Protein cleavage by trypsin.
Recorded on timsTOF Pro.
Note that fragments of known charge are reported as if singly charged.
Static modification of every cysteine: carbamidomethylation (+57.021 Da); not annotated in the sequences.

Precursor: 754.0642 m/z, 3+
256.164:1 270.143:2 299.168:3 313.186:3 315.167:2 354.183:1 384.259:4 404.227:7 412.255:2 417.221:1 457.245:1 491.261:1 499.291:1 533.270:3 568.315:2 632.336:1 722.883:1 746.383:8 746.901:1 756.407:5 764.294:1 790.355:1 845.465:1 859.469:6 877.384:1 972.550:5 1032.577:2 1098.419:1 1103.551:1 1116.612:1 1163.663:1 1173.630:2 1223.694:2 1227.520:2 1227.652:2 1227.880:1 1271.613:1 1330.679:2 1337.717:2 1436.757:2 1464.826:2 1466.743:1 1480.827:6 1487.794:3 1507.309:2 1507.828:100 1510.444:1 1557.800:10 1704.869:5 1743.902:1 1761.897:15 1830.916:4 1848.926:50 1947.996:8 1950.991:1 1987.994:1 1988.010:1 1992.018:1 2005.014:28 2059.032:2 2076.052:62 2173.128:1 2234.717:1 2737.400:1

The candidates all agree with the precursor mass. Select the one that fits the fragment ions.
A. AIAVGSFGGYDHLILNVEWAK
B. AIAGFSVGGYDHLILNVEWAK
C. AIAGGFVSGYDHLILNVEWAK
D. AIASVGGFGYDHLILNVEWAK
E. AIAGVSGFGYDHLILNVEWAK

Option E. A count of matched b and y ions gives 15 for A, 13 for B, 14 for C, 14 for D and 18 for E.

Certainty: 0.99
Fragment ions: 404.227 is y3, 533.270 is y4, 632.336 is y5, 746.383 is y6, 859.469 is y7, 972.550 is y8, 1337.717 is y11, 1557.800 is y13, 1704.869 is y14, 1761.897 is y15, 1848.926 is y16, 1947.996 is y17, 2005.014 is y18, 2076.052 is y19, 256.164 is b3, 313.186 is b4, 412.255 is b5, 499.291 is b6, 1743.902 is y15-H2O, 1830.916 is y16-H2O, 1987.994 is y18-NH3, 2059.032 is y19-NH3, 384.259 is a5, 315.167 is int(AGVS)